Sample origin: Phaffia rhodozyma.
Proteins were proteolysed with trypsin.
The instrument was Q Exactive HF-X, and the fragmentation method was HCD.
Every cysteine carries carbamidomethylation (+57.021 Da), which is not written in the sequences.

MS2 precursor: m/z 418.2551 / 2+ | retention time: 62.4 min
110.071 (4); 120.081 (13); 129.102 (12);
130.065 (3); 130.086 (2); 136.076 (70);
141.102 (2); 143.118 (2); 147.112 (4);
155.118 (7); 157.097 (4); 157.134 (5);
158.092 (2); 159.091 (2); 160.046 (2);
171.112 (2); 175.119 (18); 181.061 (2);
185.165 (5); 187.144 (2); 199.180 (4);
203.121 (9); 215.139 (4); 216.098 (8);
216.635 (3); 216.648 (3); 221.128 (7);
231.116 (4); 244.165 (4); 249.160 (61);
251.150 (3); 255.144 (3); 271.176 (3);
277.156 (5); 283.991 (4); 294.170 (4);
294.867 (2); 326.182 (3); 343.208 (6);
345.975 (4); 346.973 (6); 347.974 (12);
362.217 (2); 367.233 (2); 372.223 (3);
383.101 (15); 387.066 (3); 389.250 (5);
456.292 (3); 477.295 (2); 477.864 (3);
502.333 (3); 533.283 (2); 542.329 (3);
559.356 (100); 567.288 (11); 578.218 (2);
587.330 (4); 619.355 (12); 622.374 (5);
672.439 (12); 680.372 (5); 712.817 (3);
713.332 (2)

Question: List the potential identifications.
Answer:
- YIGITLR (confident, 99%)

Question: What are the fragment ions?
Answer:
  136.076 immonium Y
  143.118 internal IG-CO
  158.092 y1-NH3
  171.112 internal IG
  175.119 y1
  187.144 internal IT-CO
  215.139 internal IT
  249.160 a2
  271.176 y2-NH3
  277.156 b2
  372.223 y3-NH3
  389.250 y3
  502.333 y4
  542.329 y5-NH3
  559.356 y5
  672.439 y6

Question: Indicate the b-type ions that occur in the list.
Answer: b2.